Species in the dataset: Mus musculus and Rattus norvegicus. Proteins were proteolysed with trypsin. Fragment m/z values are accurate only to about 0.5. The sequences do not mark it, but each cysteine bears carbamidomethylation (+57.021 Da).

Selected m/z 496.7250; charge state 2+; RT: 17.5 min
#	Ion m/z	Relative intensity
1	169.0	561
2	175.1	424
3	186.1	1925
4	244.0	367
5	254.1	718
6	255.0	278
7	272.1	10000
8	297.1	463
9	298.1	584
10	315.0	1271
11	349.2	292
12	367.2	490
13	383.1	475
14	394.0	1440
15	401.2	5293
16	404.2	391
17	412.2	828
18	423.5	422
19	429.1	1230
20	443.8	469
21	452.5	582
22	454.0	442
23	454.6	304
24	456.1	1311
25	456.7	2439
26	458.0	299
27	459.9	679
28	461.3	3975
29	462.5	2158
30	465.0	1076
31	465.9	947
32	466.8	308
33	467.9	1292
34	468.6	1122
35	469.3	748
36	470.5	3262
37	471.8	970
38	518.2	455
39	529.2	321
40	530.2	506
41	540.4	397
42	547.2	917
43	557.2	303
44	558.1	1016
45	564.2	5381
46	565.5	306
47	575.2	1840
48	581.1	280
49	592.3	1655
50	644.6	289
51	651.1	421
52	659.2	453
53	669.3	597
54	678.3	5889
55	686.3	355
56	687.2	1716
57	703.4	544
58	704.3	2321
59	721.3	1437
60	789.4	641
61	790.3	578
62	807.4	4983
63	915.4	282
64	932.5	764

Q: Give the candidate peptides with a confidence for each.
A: ANENYEPR [confident]

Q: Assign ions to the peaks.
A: 169.0 = b2-NH3, 175.1 = y1, 186.1 = b2, 254.1 = y2-H2O, 272.1 = y2, 297.1 = b3-H2O, 298.1 = b3-NH3, 315.0 = b3, 383.1 = y3-H2O, 401.2 = y3, 404.2 = y6++, 412.2 = b4-NH3, 429.1 = b4, 461.3 = y7++, 547.2 = y4-NH3, 564.2 = y4, 575.2 = b5-NH3, 592.3 = b5, 678.3 = y5, 704.3 = b6-NH3, 721.3 = b6, 789.4 = y6-H2O, 807.4 = y6